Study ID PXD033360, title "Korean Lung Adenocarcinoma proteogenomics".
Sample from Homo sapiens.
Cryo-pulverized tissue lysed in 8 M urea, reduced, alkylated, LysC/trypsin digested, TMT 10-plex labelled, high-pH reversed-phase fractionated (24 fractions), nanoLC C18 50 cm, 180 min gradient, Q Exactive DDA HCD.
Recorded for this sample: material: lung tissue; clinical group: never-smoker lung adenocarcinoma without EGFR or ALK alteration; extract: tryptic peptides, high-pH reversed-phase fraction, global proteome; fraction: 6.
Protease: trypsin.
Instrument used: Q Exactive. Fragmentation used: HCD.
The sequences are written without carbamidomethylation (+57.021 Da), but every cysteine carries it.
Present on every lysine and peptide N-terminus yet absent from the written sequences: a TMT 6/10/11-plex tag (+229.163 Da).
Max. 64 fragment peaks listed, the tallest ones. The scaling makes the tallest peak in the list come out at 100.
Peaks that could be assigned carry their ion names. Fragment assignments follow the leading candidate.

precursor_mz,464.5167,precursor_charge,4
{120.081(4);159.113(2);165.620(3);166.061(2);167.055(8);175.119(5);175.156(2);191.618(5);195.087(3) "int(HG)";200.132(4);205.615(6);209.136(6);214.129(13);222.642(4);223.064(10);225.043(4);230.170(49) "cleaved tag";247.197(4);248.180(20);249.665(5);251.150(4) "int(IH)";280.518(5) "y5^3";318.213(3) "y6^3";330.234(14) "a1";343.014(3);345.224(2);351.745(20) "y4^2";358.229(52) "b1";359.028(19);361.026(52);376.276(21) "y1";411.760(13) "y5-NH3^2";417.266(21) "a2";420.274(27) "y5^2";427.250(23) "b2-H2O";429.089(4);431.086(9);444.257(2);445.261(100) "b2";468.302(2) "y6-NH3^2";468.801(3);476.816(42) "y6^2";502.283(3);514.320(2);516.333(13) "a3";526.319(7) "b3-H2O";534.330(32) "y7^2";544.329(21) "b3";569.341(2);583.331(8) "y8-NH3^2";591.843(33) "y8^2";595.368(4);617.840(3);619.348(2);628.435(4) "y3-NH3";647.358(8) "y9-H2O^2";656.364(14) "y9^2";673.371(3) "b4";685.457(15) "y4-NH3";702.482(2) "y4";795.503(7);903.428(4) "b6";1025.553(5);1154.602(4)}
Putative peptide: QSVEN(deam)DIHGLRK
Estimated probability: 99%
Calculated mass: 1854.0365 Da; Protein: Keratin, type I cytoskeletal 18 (KRT18, P05783); Location: 176-187; Organism: Homo sapiens; Residues the ladder does not order: G9-R11